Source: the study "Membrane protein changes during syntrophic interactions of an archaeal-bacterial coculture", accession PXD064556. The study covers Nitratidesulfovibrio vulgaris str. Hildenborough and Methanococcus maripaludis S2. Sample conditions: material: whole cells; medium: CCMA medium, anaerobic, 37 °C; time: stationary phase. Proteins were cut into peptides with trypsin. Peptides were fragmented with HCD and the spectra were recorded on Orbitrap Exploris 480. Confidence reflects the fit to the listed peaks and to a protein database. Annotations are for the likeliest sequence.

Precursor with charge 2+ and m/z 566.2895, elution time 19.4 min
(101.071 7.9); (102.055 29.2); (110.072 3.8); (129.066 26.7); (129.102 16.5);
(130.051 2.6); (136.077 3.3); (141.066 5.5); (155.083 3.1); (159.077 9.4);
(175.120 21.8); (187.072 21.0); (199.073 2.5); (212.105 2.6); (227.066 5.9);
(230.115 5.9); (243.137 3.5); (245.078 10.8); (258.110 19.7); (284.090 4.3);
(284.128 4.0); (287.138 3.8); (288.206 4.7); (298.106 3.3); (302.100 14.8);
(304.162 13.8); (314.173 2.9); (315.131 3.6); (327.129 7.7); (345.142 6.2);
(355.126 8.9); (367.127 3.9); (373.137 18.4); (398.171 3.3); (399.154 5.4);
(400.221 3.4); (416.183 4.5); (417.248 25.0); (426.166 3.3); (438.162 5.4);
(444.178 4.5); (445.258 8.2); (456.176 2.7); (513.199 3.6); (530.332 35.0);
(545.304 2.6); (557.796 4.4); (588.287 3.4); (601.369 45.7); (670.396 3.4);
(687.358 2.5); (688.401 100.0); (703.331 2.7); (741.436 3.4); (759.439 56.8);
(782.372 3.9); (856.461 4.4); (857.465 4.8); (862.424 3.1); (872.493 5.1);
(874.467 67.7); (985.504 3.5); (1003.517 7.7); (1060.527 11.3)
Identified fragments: y1 175.12, y2 304.16, y3 417.25, y4 530.33, y5 601.37, y6 688.40, y7 759.44, y8 874.47, y9 1003.52, y10 1060.53, b2 129.07, b3 258.11, b4 373.14, b5 444.18, y2-NH3 287.14, y3-NH3 400.22, y6-H2O 670.40, y8-H2O 856.46, y9-H2O 985.50, b4-H2O 355.13, b5-H2O 426.17, b6-H2O 513.20, a2 101.07, a3 230.12, a4 345.14, a5 416.18, int AS-H2O 141.07, int AS 159.08, int GE 187.07, int ED-H2O 227.07, int IE 243.14, int ED 245.08, int GED-H2O 284.09, int GED 302.10, E immonium 102.06, y8-H2O isotope 857.47
Peptide matches:
  AGEDASALIER, 99%
Modified residues: none | Formula: C46H78N14O19 | Theoretical neutral mass: 1130.5568 Da | Share of listed intensity explained: 84% | Backbone bonds with an ion: 10 of 10 | Neutral mass: 1130.564 Da